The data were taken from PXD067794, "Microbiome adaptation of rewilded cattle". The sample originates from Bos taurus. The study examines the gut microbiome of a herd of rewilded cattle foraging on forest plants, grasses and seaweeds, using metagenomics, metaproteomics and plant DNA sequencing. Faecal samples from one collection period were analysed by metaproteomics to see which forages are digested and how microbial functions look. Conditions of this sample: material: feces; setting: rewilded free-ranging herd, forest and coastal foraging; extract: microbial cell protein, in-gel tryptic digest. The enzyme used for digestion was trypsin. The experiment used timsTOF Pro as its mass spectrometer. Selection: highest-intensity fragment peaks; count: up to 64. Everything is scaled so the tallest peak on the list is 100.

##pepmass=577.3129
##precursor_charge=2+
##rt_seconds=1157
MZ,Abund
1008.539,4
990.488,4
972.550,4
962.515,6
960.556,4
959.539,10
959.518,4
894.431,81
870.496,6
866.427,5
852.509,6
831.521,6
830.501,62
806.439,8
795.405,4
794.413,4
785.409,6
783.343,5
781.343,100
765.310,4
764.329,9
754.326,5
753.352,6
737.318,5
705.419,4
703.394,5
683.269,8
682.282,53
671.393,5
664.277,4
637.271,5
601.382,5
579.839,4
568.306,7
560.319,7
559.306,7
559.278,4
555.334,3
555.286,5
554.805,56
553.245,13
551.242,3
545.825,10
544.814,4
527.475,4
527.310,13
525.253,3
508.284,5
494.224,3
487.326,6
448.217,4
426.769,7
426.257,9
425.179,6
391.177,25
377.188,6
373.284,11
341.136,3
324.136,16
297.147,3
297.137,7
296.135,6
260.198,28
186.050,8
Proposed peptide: (cam)-HETQEVLIK, possible, 60% / H(cam)ETQEVLIK, unlikely, 25%
Precursor neutral mass: 1152.611 Da
Annotation under the best match: 260.198 y(2), 373.284 y(3), 601.382 y(5), 830.501 y(7), 959.539 y(8), 324.136 b(2), 425.179 b(3), 553.245 b(4), 682.282 b(5), 781.343 b(6), 391.177 b(6)^2, 894.431 b(7), 664.277 b(5)-H2O, 764.329 b(6)-NH3, 990.488 b(8)-NH3, 296.135 a(2), 753.352 a(6), 568.306 precursor-H2O^2